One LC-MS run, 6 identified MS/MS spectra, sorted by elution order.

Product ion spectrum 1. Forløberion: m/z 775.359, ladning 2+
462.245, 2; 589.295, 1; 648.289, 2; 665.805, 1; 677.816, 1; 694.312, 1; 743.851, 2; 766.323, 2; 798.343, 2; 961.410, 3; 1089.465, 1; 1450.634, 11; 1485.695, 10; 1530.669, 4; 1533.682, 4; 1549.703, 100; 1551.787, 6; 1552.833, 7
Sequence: VPTYQYNM[+15.9949]NFEK [fairly high, 90%]
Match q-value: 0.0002
Protein match: Caspase-3 (CASP7, A0AAA9S706)
Organism: Bos taurus
Ions assigned: prec = 1549.703; y11 = 1450.634; y7 = 961.410; y6 = 798.343; b5 = 589.295; y8 = 1089.465

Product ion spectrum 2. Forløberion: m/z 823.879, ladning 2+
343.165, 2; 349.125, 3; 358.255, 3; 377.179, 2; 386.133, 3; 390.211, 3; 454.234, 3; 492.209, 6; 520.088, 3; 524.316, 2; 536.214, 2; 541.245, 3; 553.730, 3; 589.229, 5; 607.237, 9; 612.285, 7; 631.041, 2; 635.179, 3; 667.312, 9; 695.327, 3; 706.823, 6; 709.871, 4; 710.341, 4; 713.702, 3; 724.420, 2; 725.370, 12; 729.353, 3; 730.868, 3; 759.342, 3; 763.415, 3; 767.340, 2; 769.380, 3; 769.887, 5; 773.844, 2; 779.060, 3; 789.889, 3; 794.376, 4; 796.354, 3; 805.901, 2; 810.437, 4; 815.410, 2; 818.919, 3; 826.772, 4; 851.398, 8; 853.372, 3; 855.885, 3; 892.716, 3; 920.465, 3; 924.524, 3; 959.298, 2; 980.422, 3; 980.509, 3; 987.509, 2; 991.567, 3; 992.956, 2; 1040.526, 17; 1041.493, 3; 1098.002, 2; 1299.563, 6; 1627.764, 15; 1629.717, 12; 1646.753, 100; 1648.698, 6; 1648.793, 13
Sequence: SFIDGFEGPSGYSQR [fairly high, 90%]
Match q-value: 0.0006
Protein match: Lactase/phlorizin hydrolase (LCT, E1BK89)
Organism: Bos taurus
Ions assigned: prec = 1646.753; b6 = 667.312; y8 = 851.398; y12 = 1299.563; y13++ = 706.823; y7 = 794.376; b7 = 796.354; y3 = 390.211; b8 = 853.372

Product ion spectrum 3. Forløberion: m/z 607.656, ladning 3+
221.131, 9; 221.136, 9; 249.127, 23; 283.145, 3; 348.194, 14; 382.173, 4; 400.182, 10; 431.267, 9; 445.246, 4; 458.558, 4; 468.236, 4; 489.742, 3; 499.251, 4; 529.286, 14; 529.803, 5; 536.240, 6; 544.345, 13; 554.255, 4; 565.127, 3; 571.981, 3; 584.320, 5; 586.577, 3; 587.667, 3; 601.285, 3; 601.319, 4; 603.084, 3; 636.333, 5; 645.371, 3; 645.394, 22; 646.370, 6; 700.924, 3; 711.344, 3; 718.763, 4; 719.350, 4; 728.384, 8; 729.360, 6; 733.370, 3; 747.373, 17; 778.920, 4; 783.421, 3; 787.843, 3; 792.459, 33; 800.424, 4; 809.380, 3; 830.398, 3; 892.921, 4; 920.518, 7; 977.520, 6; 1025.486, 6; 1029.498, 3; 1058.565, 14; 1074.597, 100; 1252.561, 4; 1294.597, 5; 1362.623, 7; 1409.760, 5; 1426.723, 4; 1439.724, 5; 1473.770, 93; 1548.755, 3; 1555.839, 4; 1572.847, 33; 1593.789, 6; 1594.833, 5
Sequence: TFVPSSQPGQFTLGNIK [high, 99%]
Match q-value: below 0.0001
Protein match: Lipocalin 2 (LCN2, E1B6Z6)
Organism: Bos taurus
Ions assigned: y10 = 1074.597; y14 = 1473.770; y7 = 792.459; y15 = 1572.847; b2 = 249.127; y6 = 645.394; b7 = 747.373; y10-NH3++ = 529.286; b3 = 348.194; y5 = 544.345; internal PSSQ = 400.182; y4 = 431.267; a2 = 221.131; y14-H2O++ = 728.384; y8 = 920.518; b7-H2O = 729.360; y12-H2O++ = 636.333; b4 = 445.246; internal PSSQPG = 554.255; y15-NH3 = 1555.839; b10 = 1029.498

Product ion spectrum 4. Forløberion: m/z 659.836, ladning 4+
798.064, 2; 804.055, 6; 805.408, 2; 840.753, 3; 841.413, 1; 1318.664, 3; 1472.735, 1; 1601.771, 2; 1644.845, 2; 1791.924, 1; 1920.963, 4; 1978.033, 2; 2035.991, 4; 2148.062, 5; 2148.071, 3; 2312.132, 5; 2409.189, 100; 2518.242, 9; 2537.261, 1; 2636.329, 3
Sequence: VQPYLDEFQKKWHEEVEIYR [fairly high, 90%]
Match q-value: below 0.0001
Protein match: Apolipoprotein A-I (APOA1, P15497)
Organism: Bos taurus
Ions assigned: y18 = 2409.189; y17 = 2312.132; y15 = 2035.991; y14 = 1920.963; prec++ = 1318.664; prec = 2636.329; y12 = 1644.845; y13 = 1791.924; y19 = 2537.261

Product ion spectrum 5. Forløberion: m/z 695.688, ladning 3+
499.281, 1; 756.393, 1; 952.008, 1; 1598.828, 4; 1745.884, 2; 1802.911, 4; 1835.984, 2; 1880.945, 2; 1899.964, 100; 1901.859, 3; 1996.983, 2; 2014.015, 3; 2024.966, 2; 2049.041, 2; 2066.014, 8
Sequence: ANPGFSM[+15.9949]LDFLSERPFLK [fairly high, 90%]
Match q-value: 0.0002
Protein match: Adipocyte plasma membrane-associated protein (APMAP, Q3T0E5)
Organism: Bos taurus
Ions assigned: y16 = 1899.964; y15 = 1802.911; y13 = 1598.828; y17 = 2014.015; y14 = 1745.884; y17-NH3 = 1996.983; y12++ = 756.393

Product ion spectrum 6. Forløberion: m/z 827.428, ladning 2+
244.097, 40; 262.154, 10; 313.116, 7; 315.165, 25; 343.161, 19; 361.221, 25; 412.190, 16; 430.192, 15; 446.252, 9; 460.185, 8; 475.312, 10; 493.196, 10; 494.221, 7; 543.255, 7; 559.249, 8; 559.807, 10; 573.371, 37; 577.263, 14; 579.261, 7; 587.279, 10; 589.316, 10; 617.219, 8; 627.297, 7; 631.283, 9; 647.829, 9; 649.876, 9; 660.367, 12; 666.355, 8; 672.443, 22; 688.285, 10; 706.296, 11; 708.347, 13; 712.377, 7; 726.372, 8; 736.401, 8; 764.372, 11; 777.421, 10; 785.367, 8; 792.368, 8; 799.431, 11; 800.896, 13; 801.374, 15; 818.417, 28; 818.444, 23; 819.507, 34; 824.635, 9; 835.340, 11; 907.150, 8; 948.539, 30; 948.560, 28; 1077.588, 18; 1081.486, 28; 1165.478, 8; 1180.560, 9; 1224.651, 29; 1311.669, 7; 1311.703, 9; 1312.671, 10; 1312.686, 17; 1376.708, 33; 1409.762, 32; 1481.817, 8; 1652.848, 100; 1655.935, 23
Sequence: DGAVSFEEFVVLVSR [high, 99%]
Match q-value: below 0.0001
Protein match: Protein S100-A12 (S100A12, P79105)
Organism: Bos taurus
Ions assigned: b3 = 244.097; y5 = 573.371; y7 = 819.507; y10 = 1224.651; b10 = 1081.486; y8 = 948.560; prec-H2O++ = 818.417; y3 = 361.221; a4 = 315.165; y6 = 672.443; b4 = 343.161; y9 = 1077.588; b5-H2O = 412.190; b5 = 430.192; b6 = 577.263; b8 = 835.340; b7 = 706.296; b7-H2O = 688.285; internal SFEE = 493.196; y2 = 262.154; b11 = 1180.560; y11 = 1311.703; y11-NH3++ = 647.829; b6-H2O = 559.249; y13 = 1481.817

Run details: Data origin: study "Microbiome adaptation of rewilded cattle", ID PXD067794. Sample: Bos taurus. Proteins were cut into peptides with trypsin. MS instrument: timsTOF Pro.